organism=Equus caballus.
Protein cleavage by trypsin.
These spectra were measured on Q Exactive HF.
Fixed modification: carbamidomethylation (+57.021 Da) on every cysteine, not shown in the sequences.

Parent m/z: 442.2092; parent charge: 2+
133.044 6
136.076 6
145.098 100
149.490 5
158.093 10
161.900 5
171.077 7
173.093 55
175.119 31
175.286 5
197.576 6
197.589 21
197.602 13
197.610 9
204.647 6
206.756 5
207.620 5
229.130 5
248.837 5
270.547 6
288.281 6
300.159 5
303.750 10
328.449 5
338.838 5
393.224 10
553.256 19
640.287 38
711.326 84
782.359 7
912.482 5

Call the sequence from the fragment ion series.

The precursor has m/z 442.2092 and charge 2+, which gives a neutral mass of 882.404 Da.

Starting from water plus a proton (19.018), the y series reads from the C-terminus:
y1 175.119: +156.101 = R
y3 393.224: +218.105 = a gap, perhaps A + F
y4 553.256: +160.032 = C(+57.02)
y5 640.287: +87.031 = S
y6 711.326: +71.039 = A
y7 782.359: +71.033 = A
Step from the last y ion to MH+: 101.05 = T

Putting the steps together: TAASC<218.105>R. This is not a full sequence.

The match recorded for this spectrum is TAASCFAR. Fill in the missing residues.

218.105: FA, 218.106 by calculation
Calculated mass 882.402 Da; observed 882.404 Da.

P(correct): 99%
Assigned peaks:
imm. C(cam): 133.044
a2: 145.098
y1-NH3: 158.093
b2: 173.093
y1: 175.119
y2-NH3: 229.130
y3: 393.224
y4: 553.256
y5: 640.287
y6: 711.326
y7: 782.359